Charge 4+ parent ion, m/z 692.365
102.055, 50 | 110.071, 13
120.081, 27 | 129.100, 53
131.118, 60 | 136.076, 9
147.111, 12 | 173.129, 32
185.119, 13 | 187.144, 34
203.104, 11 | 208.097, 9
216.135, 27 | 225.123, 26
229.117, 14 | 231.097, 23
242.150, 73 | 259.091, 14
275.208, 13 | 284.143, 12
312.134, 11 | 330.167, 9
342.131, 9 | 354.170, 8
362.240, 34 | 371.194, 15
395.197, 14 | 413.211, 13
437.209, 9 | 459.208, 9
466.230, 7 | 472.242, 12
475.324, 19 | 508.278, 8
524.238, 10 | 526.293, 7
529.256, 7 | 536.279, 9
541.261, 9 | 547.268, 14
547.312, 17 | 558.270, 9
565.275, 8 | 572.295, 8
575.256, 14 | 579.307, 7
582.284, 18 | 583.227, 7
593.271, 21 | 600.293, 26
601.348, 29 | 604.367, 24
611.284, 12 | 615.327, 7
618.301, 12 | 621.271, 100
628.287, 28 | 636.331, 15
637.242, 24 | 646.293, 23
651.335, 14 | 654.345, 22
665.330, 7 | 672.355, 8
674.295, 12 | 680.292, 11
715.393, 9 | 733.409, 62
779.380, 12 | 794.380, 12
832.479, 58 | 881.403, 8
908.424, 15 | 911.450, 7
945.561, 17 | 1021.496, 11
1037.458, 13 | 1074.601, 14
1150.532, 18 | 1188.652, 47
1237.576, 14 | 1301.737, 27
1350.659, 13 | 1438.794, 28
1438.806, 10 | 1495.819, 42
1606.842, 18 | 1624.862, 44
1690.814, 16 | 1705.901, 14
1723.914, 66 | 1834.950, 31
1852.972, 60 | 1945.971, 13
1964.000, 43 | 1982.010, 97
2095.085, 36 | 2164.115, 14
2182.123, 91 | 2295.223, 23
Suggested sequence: LQETLSLEEVEGHLNEIVEEISKK [high]
Molecular formula: C120H200N30O44
Monoisotopic mass: 2765.4335 Da
Share of listed intensity explained: 57%
Observed mass: 2765.431 Da
Stretches of unproven order: L1-Q2
Matched peaks:
102.055	E immonium
110.071	H immonium
147.111	y1
203.104	ET-CO internal
216.135	SK internal
225.123	b2-NH3
229.117	EV internal
231.097	ET internal
242.150	b2
259.091	EE internal
275.208	y2
330.167	SLE internal
354.170	b3-NH3
362.240	y3
371.194	b3
459.208	SLEE internal
472.242	b4
475.324	y4
604.367	y5
654.345	b6-H2O
672.355	b6
715.393	y6-H2O
733.409	y6
832.479	y7
911.450	b16^2
945.561	y8
1074.601	y9
1188.652	y10
1301.737	y11
1438.794	y12
1495.819	y13
1606.842	y14-H2O
1624.862	y14
1705.901	y15-H2O
1723.914	y15
1834.950	y16-H2O
1852.972	y16
1964.000	y17-H2O
1982.010	y17
2095.085	y18
2164.115	y19-H2O
2182.123	y19
2295.223	y20

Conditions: Protease for the digest: trypsin.